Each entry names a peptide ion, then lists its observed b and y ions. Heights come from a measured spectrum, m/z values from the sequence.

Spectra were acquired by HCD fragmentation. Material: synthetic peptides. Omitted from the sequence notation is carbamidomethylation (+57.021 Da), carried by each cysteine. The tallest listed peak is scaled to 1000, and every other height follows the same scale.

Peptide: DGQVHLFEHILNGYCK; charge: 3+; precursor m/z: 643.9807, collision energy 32
BEGIN PEAKS
147.113 <260> y1
173.056 <150> b2
301.114 <430> b3
307.143 <490> y2
400.183 <50> b4
502.753 <140> y8++
527.228 <320> y4
532.251 <1000> b9++
537.242 <190> b5
588.793 <190> b10++
640.808 <110> y10++
641.271 <440> y5
645.336 <100> b11++
650.326 <200> b6
697.350 <170> y11++
702.357 <50> b12++
730.868 <190> b13++
754.355 <800> y6
765.880 <400> y12++
797.394 <150> b7
815.414 <160> y13++
867.439 <310> y7
926.437 <630> b8
1004.498 <130> y8
1063.496 <260> b9
1176.580 <40> b10
1280.609 <100> y10
END PEAKS

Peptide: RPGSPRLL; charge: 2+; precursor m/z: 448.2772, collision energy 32
BEGIN PEAKS
132.102 <120> y1
245.186 <100> y2
254.161 <70> b2
311.183 <20> b3
326.188 <460> b6++
370.227 <300> y7++
382.730 <110> b7++
398.215 <220> b4
495.267 <50> b5
498.340 <70> y4
585.372 <40> y5
642.393 <180> y6
739.446 <1000> y7
END PEAKS

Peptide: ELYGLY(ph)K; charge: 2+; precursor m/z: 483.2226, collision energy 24
BEGIN PEAKS
147.113 <20> y1
243.134 <170> b2
362.159 <680> y5++
390.142 <300> y2
418.701 <20> y6++
503.227 <170> y3
560.248 <1000> y4
723.311 <730> y5
836.395 <10> y6
END PEAKS

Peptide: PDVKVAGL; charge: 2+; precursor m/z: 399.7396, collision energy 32
BEGIN PEAKS
132.102 <740> y1
189.123 <690> y2
213.087 <1000> b2
260.160 <110> y3
305.682 <100> b6++
312.155 <470> b3
334.192 <30> b7++
359.229 <120> y4
440.250 <190> b4
487.324 <430> y5
539.319 <190> b5
586.392 <390> y6
610.356 <130> b6
667.377 <100> b7
701.419 <630> y7
END PEAKS